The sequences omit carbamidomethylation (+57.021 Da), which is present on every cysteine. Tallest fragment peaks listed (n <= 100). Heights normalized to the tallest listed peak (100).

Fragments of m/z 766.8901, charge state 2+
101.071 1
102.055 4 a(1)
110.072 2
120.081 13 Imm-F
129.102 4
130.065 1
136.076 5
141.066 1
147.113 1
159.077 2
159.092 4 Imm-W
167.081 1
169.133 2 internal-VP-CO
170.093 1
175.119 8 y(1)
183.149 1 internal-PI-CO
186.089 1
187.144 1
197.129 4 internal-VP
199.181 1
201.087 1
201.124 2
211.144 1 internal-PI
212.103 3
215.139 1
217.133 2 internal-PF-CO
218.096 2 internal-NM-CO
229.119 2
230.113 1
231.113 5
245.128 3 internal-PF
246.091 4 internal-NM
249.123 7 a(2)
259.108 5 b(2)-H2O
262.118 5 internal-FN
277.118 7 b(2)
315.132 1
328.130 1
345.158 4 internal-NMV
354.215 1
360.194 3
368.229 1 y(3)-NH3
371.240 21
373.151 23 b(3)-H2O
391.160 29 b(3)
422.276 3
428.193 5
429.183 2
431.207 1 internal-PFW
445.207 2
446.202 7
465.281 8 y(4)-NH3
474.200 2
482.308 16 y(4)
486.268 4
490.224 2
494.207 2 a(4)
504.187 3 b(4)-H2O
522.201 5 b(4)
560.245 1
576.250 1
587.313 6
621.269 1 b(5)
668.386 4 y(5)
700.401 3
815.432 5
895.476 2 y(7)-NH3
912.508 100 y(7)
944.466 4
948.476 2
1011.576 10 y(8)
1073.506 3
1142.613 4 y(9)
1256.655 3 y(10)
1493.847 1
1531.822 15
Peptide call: EFNMVPFWPPIR
Probability correct: 99%
PTMs: none | Theoretical neutral mass: 1531.7646 Da | Precursor error: +0.7 ppm | Backbone bonds with an ion: 7 of 11 | Organism: Danio rerio | Order not shown by the fragments: E1-F2, P6-F7, P9-I11

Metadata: The biological source of the sample is Danio rerio. Conditions of this sample: material: larval heads. The peptides result from digestion with trypsin. The spectra were recorded on Q Exactive. Charge deconvolution was applied to those fragments whose charge was readable.